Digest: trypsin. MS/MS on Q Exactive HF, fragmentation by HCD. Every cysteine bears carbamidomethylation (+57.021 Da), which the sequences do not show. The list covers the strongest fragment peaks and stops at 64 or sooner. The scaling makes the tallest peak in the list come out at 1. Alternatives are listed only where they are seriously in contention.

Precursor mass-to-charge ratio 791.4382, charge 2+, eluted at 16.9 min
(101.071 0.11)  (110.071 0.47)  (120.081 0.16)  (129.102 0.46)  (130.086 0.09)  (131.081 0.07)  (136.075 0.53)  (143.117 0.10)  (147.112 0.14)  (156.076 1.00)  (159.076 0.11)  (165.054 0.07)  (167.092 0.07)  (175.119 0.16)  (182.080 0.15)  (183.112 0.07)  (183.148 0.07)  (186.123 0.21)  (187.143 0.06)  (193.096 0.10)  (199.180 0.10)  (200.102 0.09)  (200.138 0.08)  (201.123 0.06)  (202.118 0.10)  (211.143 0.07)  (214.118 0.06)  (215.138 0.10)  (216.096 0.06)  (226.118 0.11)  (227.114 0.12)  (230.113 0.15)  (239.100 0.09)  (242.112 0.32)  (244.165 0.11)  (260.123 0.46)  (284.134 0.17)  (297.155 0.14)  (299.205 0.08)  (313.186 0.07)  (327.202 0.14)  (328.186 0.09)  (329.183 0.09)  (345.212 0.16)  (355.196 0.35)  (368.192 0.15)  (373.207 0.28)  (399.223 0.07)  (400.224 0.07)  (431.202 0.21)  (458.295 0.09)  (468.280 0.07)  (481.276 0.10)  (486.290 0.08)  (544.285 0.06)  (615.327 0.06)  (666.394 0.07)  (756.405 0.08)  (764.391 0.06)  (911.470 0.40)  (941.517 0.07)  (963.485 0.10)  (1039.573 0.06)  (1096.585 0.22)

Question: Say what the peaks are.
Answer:
156.08,y1
227.11,y2
284.13,y3
431.20,y4
544.29,y5
615.33,y6
911.47,y9
1039.57,y10
1096.59,y11
159.08,b2
260.12,b3
373.21,b4
486.29,b5
242.11,b3-18
355.20,b4-18
468.28,b5-18
131.08,a2
345.21,a4
458.30,a5
186.12,GK internal
187.14,TL-28 internal
200.10,QA internal
215.14,TL internal
226.12,PQ internal
297.16,PQA internal
299.21,IGK internal
368.19,PQAA internal
481.28,PQAAI internal
101.07,Q immonium
110.07,H immonium
120.08,F immonium

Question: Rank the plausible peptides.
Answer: TGTLIGKPQAAIFGAH - confident, 99%

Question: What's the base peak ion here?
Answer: m/z 156.076 = y1; the last residue (H), charge 1+.

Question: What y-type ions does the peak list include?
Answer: y1, y2, y3, y4, y5, y6, y9, y10 and y11.

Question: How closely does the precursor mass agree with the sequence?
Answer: The theoretical value, m/z 791.4410, yields a relative error of -3.6 ppm.